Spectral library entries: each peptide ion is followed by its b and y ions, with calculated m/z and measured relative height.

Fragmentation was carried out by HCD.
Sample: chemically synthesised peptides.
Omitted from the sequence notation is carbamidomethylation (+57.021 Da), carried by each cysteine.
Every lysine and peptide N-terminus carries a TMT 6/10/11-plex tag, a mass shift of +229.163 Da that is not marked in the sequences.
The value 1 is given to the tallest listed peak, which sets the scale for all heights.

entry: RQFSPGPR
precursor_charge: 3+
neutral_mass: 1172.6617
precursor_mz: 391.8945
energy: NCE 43
mz: [175.119,193.639,213.627,257.669,272.172,329.193,331.203,374.719,386.271,423.245,426.246,451.756,513.278,660.346,788.405]
rel_int: [0.56,0.23,0.14,0.11,0.18,0.42,0.10,0.28,0.36,0.08,1.00,0.31,0.18,0.09,0.08]
assignment: ["y1","b1^2+","y4^2+","b2^2+","y2","y3","b3^2+","b4^2+","b1","b5^2+","y4","b6^2+","y5","y6","y7"]

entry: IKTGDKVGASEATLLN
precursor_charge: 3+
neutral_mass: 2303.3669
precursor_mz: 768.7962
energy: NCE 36
mz: [133.061,246.145,343.254,350.760,401.284,487.308,665.937,700.512,715.471,743.982,779.500,823.016,887.538,923.056,973.580,1030.122,1086.664]
rel_int: [0.58,0.42,0.10,0.04,0.04,0.31,0.10,0.04,0.12,0.08,0.12,0.10,0.50,0.56,1.00,0.21,0.02]
assignment: ["y1","y2","b1","b2^2+","b3^2+","b5^2+","b6^2+","b2","b7^2+","b8^2+","b9^2+","b10^2+","b11^2+","b12^2+","b13^2+","b14^2+","b15^2+"]

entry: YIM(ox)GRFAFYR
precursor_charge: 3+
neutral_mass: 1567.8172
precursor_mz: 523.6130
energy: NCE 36
mz: [175.119,338.182,393.234,458.743,485.251,506.318,542.794,556.288,616.328,653.353,697.860,703.356]
rel_int: [1.00,0.20,0.70,0.20,0.50,0.70,0.20,0.70,0.30,0.10,0.10,0.90]
assignment: ["y1","y2","b1","y7^2+","y3","b2","b7^2+","y4","b8^2+","b3","b9^2+","y5"]

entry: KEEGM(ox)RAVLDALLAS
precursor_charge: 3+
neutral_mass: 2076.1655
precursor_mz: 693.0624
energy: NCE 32
mz: [106.050,177.087,290.171,358.739,423.260,688.392,716.471,744.934,802.448,837.966,872.509,894.508,951.050]
rel_int: [0.08,0.27,0.04,0.02,0.02,0.02,0.01,0.02,0.35,0.76,0.01,1.00,0.17]
assignment: ["y1","y2","y3","b2^2+","b3^2+","b8^2+","b2","b9^2+","b10^2+","b11^2+","y9","b12^2+","b13^2+"]

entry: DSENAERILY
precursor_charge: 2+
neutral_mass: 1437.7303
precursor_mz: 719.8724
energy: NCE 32
mz: [182.081,295.165,345.197,432.229,516.251,561.272,564.350,572.793,629.335,675.315,746.352,764.430,875.394,878.473,1007.516,1094.548]
rel_int: [0.07,0.12,0.40,0.08,0.77,0.25,0.34,0.33,0.60,0.28,0.46,0.10,0.45,0.35,0.16,1.00]
assignment: ["y1","y2","b1","b2","b7^2+","b3","y4","b8^2+","b9^2+","b4","b5","y6","b6","y7","y8","y9"]

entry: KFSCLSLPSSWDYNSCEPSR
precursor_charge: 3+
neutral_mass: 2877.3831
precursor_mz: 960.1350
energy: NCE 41
mz: [175.119,294.218,359.204,367.752,411.268,488.246,491.283,547.825,587.428,591.341,647.883,648.277,734.497,735.309,821.529,849.352,981.559,1012.415,1094.643,1127.442,1181.675,1313.521,1400.554,1487.586,1584.638]
rel_int: [0.30,0.08,0.58,0.09,0.16,0.06,1.00,0.60,0.22,0.84,0.12,0.10,0.07,0.09,0.06,0.13,0.12,0.42,0.11,0.15,0.14,0.05,0.03,0.05,0.11]
assignment: ["y1","b1^2+","y3","b2^2+","b3^2+","y4","b4^2+","b5^2+","b1","b6^2+","b7^2+","y5","b2","y6","b3","y7","b4","y8","b5","y9","b6","y10","y11","y12","y13"]

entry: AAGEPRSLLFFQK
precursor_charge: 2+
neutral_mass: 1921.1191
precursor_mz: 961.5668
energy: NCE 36
mz: [301.207,372.244,376.276,406.235,429.266,504.334,558.308,562.835,636.369,651.403,655.361,682.916,709.903,773.933,775.948,798.471,811.462,898.494,911.555,1011.578,1024.639,1111.671,1124.662,1271.731,1364.825,1418.799,1546.858,1550.889,1621.926]
rel_int: [0.12,0.10,1.00,0.01,0.07,0.16,0.33,0.01,0.03,0.15,0.02,0.76,0.04,0.05,0.02,0.14,0.10,0.03,0.08,0.03,0.06,0.09,0.04,0.05,0.22,0.04,0.06,0.03,0.04]
assignment: ["b1","b2","y1","b6^2+","b3","y2","b4","b9^2+","b10^2+","y3","b5","y9^2+","b11^2+","b12^2+","y11^2+","y4","b6","b7","y5","b8","y6","y7","b9","b10","y9","b11","b12","y11","y12"]

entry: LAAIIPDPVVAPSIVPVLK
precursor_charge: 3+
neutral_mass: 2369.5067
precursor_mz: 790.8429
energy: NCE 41
mz: [343.254,376.276,414.291,485.328,489.360,588.428,598.413,685.481,711.497,784.549,897.633,923.576,984.665,1081.718,1119.698,1152.755,1218.766]
rel_int: [0.10,0.28,0.13,0.43,0.28,0.07,0.86,0.93,1.00,0.13,0.02,0.44,0.02,0.11,0.04,0.02,0.02]
assignment: ["b1","y1","b2","b3","y2","y3","b4","y4","b5","y5","y6","b7","y7","y8","b9","y9","b10"]

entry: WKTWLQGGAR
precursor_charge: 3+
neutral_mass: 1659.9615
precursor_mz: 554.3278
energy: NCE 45
mz: [175.119,246.156,303.178,360.199,387.257,416.250,437.781,488.258,530.821,587.363,601.342,623.367,651.392,679.903,708.414,773.507,787.421,888.469,1060.634,1245.727]
rel_int: [1.00,0.05,0.08,0.33,0.23,0.29,0.49,0.33,0.46,0.22,0.38,0.15,0.08,0.05,0.04,0.05,0.31,0.40,0.03,0.03]
assignment: ["y1","y2","y3","y4","b2^2+","b1","b3^2+","y5","b4^2+","b5^2+","y6","y9^2+","b6^2+","b7^2+","b8^2+","b2","y7","y8","b4","y9"]

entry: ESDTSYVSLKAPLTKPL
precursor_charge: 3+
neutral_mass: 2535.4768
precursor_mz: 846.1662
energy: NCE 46
mz: [132.102,229.155,359.213,446.245,561.272,586.413,662.319,687.460,749.352,784.932,800.544,820.451,897.597,912.415,968.634,1011.483,1098.515,1211.599]
rel_int: [0.01,0.19,0.51,0.18,1.00,0.13,0.27,0.13,0.64,0.17,0.03,0.09,0.19,0.45,0.03,0.29,0.20,0.09]
assignment: ["y1","y2","b1","b2","b3","y3","b4","y4","b5","b10^2+","y5","b11^2+","y6","b6","y7","b7","b8","b9"]

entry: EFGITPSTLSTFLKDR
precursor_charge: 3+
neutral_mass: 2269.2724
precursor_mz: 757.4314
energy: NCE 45
mz: [175.119,290.146,359.213,454.282,504.806,506.281,548.322,563.303,604.864,647.404,676.387,698.904,747.430,777.434,907.556,961.519,1008.604,1062.567,1095.636,1208.720,1309.768,1396.800,1493.853,1594.900]
rel_int: [0.44,0.05,0.51,0.01,0.01,0.26,0.01,1.00,0.02,0.05,0.56,0.02,0.03,0.43,0.06,0.04,0.06,0.02,0.13,0.05,0.03,0.04,0.09,0.02]
assignment: ["y1","y2","b1","y5^2+","y6^2+","b2","y7^2+","b3","y8^2+","y3","b4","y10^2+","y11^2+","b5","y5","b7","y6","b8","y7","y8","y9","y10","y11","y12"]

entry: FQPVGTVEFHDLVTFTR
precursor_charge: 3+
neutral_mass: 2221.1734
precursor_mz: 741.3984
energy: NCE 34
mz: [175.119,276.167,377.239,423.235,494.764,505.297,524.283,568.298,602.350,623.351,632.820,682.354,686.367,701.418,732.878,736.435,743.880,758.440,761.388,800.422,849.956,851.462,859.488,958.556,988.521,1087.599,1135.589,1234.667,1264.632,1363.700,1521.770]
rel_int: [0.15,0.04,0.12,0.09,0.56,0.66,0.27,0.22,0.03,0.27,0.08,0.07,0.11,0.29,0.03,0.60,0.50,0.22,0.08,0.19,0.09,1.00,0.50,0.21,0.55,0.48,0.28,0.26,0.22,0.05,0.04]
assignment: ["y1","y2","b1","y3","y8^2+","b2","y4","y9^2+","b3","y5","y10^2+","y11^2+","b10^2+","b4","y12^2+","y6","b11^2+","b5","y13^2+","b12^2+","b13^2+","y7","b6","b7","y8","b8","y9","b9","y10","y11","y13"]

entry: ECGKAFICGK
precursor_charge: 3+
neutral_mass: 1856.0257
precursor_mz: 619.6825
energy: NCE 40
mz: [359.213,376.276,433.297,467.265,502.784,519.243,576.318,593.328,632.860,669.902,706.412,712.875,741.386,749.917,853.480,924.517,933.523,1004.560,1151.628,1264.712]
rel_int: [0.74,0.56,0.55,0.26,0.44,0.18,0.56,1.00,0.18,0.13,0.43,0.08,0.05,0.30,0.39,0.36,0.10,0.13,0.15,0.07]
assignment: ["b1","y1","y2","b4^2+","b5^2+","b2","b6^2+","y3","b7^2+","y8^2+","y4","b8^2+","b9^2+","y9^2+","y5","y6","b4","b5","b6","b7"]

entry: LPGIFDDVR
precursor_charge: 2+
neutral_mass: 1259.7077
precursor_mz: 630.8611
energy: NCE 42
mz: [175.119,274.187,343.254,389.214,440.307,497.328,610.413,651.310,821.415,872.508,918.468,987.535]
rel_int: [0.24,1.00,0.31,0.11,0.01,0.06,0.06,0.01,0.02,0.02,0.13,0.05]
assignment: ["y1","y2","b1","y3","b2","b3","b4","y5","y7","b6","y8","b7"]